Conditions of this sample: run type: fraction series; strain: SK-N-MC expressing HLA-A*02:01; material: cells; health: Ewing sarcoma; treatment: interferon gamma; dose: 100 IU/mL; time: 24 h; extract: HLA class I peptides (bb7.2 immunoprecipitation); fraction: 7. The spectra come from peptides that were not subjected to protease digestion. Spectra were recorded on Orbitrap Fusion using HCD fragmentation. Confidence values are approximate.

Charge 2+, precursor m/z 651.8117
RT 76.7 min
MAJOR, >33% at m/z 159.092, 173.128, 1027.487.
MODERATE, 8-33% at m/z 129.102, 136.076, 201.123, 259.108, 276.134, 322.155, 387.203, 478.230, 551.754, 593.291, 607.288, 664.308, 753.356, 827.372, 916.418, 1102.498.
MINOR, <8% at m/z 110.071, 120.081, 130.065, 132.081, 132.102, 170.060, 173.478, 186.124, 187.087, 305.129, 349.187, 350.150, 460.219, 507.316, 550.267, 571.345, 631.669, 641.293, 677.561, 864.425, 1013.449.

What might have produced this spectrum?
1. SLWYGKEYWA (confidence 0.99)

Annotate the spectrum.
136.076 → imm(Y)
159.092 → imm(W)
173.128 → a2
186.124 → internal-GK
201.123 → b2
276.134 → y2
322.155 → internal-WY-CO
349.187 → internal-YGK
350.150 → internal-WY
387.203 → b3
478.230 → internal-YGKE
550.267 → b4
551.754 → y8^2
607.288 → b5
753.356 → y6
864.425 → b7
916.418 → y7
1027.487 → b8
1102.498 → y8